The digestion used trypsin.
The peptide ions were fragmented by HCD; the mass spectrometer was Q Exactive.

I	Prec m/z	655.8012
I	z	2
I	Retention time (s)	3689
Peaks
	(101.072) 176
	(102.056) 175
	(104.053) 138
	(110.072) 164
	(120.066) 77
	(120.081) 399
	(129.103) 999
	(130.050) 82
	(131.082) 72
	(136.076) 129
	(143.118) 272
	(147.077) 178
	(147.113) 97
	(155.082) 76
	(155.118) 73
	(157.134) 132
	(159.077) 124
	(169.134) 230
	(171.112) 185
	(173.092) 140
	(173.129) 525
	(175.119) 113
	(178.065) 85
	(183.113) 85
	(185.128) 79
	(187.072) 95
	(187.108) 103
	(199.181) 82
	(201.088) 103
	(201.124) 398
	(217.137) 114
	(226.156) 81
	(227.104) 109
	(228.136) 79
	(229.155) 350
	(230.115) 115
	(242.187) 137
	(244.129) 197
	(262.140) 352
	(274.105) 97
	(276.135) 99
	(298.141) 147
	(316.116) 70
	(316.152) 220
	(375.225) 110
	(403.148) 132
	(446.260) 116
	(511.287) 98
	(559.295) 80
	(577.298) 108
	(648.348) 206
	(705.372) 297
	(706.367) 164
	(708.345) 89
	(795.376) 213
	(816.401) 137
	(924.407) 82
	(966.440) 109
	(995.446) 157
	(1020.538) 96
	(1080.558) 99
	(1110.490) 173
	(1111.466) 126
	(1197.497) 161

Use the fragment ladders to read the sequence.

The precursor at m/z 655.8012, charge 2+, has a neutral mass of 1309.588 Da.

y ladder, starting at 19.018 for water plus a proton, read from the C-terminus:
y2 262.140: +243.122 = a gap that fits D + K, or R + S (order open)
y3 375.225: +113.085 = L/I
y4 446.260: +71.035 = A
y5 577.298: +131.038 = M
y6 708.345: +131.047 = M
y7 795.376: +87.031 = S
y8 924.407: +129.031 = E
y9 995.446: +71.039 = A
y10 1110.490: +115.044 = D
Last y -> MH+ (whole peptide): 200.11 = a gap that fits L/I + S, or T + V (order open)

From the N-terminus, the b series, with one proton (1.007) as its origin:
b2 201.124: +200.117 = a gap that fits L/I + S, or T + V (order open)
b3 316.152: +115.028 = D

These steps get as far as [200.117 Da]DAESMMAL[243.122 Da], leaving the gaps open. Mass does not tell L from I, so L stands for either.

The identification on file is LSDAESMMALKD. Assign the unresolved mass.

- LS: calculated 200.116, observed 200.117
- KD: calculated 243.122, observed 243.122
Total: 1309.589 Da calculated, 1309.588 Da from the precursor.

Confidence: 99%
Fragment assignments: 262.140: y2 | 375.225: y3 | 446.260: y4 | 577.298: y5 | 708.345: y6 | 795.376: y7 | 924.407: y8 | 995.446: y9 | 1110.490: y10 | 1197.497: y11 | 201.124: b2 | 316.152: b3 | 244.129: y2-H2O | 559.295: y5-H2O | 183.113: b2-H2O | 298.141: b3-H2O | 173.129: a2 | 274.105: internal-SDA | 316.116: internal-DAE | 403.148: internal-SDAE | 102.056: immonium E | 104.053: immonium M